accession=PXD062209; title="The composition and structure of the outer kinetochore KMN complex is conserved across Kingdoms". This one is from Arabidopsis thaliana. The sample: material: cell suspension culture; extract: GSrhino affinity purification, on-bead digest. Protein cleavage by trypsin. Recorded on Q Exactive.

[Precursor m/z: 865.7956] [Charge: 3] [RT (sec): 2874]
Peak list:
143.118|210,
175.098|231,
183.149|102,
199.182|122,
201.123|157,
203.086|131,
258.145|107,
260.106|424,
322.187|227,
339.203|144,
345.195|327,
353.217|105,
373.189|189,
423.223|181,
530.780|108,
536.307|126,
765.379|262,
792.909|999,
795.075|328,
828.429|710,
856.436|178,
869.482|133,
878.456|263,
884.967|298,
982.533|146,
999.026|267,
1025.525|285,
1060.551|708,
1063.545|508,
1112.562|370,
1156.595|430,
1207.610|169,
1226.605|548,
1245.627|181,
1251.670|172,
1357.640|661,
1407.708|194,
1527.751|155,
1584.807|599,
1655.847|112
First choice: GLISVEDLLAPLEGQPGFNDLNKR
Est. probability: 0.90
Mods: none
Monoisotopic mass: 2594.3704 Da
Backbone bonds with an ion: 8 of 23
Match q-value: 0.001
Organism: Arabidopsis thaliana
Observed mass: 2594.365 Da
Fragment assignments: 143.118 = a2, 201.123 = int IS, 353.217 = b4-18, 530.780 = y9^2+, 792.909 = y14^2+, 828.429 = y15^2+, 884.967 = y16^2+, 999.026 = y18^2+, 1060.551 = y9, 1063.545 = y19^2+, 1156.595 = y21^2+, 1245.627 = y11, 1357.640 = y12-17, 1584.807 = y14, 1655.847 = y15
Likely also present: AMGIMNSFINDIFEK (2+, m/z 865.42): 203.086 = b2, 260.106 = b3, 373.189 = b4, 423.223 = y3, 536.307 = y4, 765.379 = y6, 878.456 = y7, 1025.525 = y8, 1112.562 = y9, 1226.605 = y10, 1527.751 = y13